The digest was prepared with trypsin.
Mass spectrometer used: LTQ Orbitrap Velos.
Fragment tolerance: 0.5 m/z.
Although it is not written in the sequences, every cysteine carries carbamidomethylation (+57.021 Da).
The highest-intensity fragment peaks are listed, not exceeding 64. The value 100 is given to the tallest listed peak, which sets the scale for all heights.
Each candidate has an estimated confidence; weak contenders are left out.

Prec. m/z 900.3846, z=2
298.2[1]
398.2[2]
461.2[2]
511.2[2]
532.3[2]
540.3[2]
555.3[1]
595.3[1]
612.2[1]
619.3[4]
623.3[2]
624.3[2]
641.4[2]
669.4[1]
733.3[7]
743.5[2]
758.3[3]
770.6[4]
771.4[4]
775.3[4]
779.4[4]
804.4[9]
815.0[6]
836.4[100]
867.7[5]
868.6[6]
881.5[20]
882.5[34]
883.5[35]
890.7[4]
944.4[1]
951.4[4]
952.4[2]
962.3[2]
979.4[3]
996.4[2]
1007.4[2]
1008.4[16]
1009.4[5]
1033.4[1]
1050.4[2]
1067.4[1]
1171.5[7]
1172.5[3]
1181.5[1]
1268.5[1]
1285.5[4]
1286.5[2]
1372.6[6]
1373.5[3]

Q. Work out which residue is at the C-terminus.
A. R (arginine).

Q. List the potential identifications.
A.
1. GNAGQSNYGFANSAM(ox)ER(+10) (confidence 99%)

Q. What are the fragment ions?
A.
461.2  y3
532.3  y4
612.2  b7-NH3
619.3  y5
733.3  y6
775.3  b8-NH3
779.4  y14++
804.4  y7
815.0  y15++
951.4  y8
952.4  y8 isotope
979.4  b10-NH3
996.4  b10
1008.4  y9
1009.4  y9 isotope
1067.4  b11
1171.5  y10
1172.5  y10 isotope
1181.5  b12
1285.5  y11
1286.5  y11 isotope
1372.6  y12
1373.5  y12 isotope

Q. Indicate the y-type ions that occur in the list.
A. y3, y4, y5, y6, y7, y8, y9, y10, y11, y12, y14 and y15.

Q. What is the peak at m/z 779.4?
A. m/z 779.4 = y14++; the last 14 residues (GQSNYGFANSAMER), charge 2+.

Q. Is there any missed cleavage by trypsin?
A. It has none.